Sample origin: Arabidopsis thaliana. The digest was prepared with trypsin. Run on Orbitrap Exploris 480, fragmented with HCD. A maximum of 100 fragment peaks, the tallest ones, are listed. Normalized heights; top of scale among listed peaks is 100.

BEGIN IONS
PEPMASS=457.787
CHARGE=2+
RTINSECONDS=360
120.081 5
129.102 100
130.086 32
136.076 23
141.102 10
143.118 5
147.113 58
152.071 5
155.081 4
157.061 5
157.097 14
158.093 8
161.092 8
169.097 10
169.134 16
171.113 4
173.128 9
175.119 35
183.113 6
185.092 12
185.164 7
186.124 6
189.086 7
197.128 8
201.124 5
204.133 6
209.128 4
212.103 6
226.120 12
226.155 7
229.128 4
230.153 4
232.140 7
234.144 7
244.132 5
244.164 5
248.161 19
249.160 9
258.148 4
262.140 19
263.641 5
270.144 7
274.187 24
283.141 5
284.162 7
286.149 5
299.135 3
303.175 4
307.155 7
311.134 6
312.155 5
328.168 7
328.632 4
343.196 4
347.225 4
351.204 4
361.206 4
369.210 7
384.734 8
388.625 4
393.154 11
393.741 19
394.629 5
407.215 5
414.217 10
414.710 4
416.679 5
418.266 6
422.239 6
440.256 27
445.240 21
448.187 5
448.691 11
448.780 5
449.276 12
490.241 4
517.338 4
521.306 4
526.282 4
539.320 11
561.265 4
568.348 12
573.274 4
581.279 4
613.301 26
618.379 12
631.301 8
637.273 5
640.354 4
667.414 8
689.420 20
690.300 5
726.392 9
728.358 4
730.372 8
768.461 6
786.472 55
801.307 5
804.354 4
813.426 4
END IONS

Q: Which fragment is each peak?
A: y1-H2O (129.102), y1-NH3 (130.086), y1 (147.113), y4-NH3++ (201.124), b2-NH3 (209.128), b2 (226.155), y2-H2O (230.153), y2 (248.161), b5++ (249.160), int. PAT (270.144), int. ATVA (343.196), y3 (347.225), int. PATV (369.210), b8++ (384.734), y8++ (393.741), y4 (418.266), prec-H2O++ (448.780), prec-NH3++ (449.276), y5 (517.338), int. PATVAV (539.320), b6 (568.348), y6 (618.379), b7 (667.414), y7 (689.420), b8 (768.461), y8 (786.472)

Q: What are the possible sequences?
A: KPATVAVTK, 99%

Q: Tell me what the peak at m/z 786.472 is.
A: You are looking at y8 at m/z 786.472, which corresponds to the last 8 residues (PATVAVTK), charge 1+.

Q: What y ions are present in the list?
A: y1, y2, y3, y4, y5, y6, y7 and y8.

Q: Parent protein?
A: Histone H1.1 (At1g06760, P26568), residues 151 to 159; number of other genes with the same peptide: 2.